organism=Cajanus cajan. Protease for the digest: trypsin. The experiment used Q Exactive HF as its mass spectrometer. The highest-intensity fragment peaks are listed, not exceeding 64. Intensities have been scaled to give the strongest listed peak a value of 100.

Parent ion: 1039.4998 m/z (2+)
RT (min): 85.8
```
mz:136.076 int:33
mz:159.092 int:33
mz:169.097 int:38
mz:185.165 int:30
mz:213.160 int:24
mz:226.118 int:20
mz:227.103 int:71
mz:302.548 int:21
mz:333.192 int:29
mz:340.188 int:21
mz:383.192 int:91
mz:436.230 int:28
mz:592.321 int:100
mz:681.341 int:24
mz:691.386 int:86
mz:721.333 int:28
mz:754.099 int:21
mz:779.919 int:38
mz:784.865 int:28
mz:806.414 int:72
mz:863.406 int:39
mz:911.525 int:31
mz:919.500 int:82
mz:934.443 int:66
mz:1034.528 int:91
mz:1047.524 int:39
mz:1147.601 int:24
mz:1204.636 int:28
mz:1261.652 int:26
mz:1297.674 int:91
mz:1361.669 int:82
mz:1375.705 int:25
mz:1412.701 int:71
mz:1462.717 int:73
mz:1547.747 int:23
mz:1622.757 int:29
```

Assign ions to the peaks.
- 436.230: y3
- 592.321: y5
- 691.386: y6
- 806.414: y7
- 919.500: y8
- 1034.528: y9
- 1147.601: y10
- 1204.636: y11
- 1261.652: y12
- 1375.705: y13
- 1462.717: y14
- 1622.757: y15
- 213.160: b2
- 185.165: a2

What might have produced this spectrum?
IVDQC[Carbamidomethyl]SNGGLDLDVGVFNR - secure

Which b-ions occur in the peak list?
b2.